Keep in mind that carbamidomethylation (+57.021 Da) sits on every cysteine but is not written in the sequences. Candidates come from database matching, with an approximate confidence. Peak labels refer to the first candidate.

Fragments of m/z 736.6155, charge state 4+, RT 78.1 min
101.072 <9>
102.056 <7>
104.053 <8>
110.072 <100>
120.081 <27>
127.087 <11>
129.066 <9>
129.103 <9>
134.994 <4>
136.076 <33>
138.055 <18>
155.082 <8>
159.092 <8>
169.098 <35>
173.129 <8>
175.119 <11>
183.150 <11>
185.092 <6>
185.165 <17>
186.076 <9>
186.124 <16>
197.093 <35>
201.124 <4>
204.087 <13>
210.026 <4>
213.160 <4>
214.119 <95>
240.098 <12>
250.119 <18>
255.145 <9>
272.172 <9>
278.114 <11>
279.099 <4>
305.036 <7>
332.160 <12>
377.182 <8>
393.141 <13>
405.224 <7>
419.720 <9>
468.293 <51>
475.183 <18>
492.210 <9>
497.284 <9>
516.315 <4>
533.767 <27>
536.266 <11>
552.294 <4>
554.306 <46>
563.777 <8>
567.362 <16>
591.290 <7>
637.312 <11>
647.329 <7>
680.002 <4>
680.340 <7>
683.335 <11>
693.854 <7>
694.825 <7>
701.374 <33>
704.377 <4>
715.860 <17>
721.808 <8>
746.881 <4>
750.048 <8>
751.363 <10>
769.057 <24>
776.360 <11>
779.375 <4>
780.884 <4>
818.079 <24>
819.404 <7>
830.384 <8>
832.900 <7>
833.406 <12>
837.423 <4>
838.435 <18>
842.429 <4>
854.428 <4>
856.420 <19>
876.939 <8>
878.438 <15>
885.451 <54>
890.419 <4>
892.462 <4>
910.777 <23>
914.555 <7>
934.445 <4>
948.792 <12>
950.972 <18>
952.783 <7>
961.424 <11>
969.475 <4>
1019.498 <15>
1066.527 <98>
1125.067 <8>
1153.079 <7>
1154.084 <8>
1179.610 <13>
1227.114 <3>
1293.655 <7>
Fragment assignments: 101.072 = Imm-Q | 102.056 = Imm-E | 104.053 = Imm-M | 110.072 = Imm-H | 120.081 = Imm-F | 127.087 = internal GP-CO | 136.076 = Imm-Y | 155.082 = internal GP | 175.119 = y1 | 186.124 = a2 | 197.093 = b2-NH3 | 214.119 = b2 | 250.119 = internal NY-CO | 255.145 = y2-NH3 | 272.172 = y2 | 278.114 = internal NY | 279.099 = internal YD | 377.182 = b3 | 393.141 = internal NYD | 405.224 = internal GPIH | 419.720 = y7++ | 475.183 = b4-NH3 | 492.210 = b4 | 497.284 = y4 | 533.767 = y9++ | 554.306 = y5 | 591.290 = internal PLEHN | 647.329 = y11++ | 680.002 = y17+++ | 680.340 = y17+++ isotope | 683.335 = y23++++ | 701.374 = y6 | 704.377 = internal PLEHNL | 715.860 = y12++ | 750.048 = y19+++ | 769.057 = y20+++ | 818.079 = y21+++ | 838.435 = y7 | 856.420 = y22+++ | 876.939 = y15-NH3++ | 885.451 = y15++ | 910.777 = y23+++ | 948.792 = y24+++ | 950.972 = y16++ | 969.475 = y8 | 1019.498 = y17++ | 1066.527 = y9 | 1153.079 = y20++ | 1179.610 = y10 | 1293.655 = y11
Likeliest peptide: VNYDFGPIHMPLEHNLPMHFGPQPR (high, 99%)
Modified residues: none | Molecular formula: C135H195N37O34S2 | Theoretical neutral mass: 2942.4109 Da | Intensity explained: 68% | Cleavages seen: 20 of 24 | Neutral mass: 2942.433 Da | Stretches of unproven order: P7-I8, P11-E13, P22-Q23

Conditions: The origin of the sample is Homo sapiens. Proteins were digested with trypsin. The experiment used HCD for fragmentation.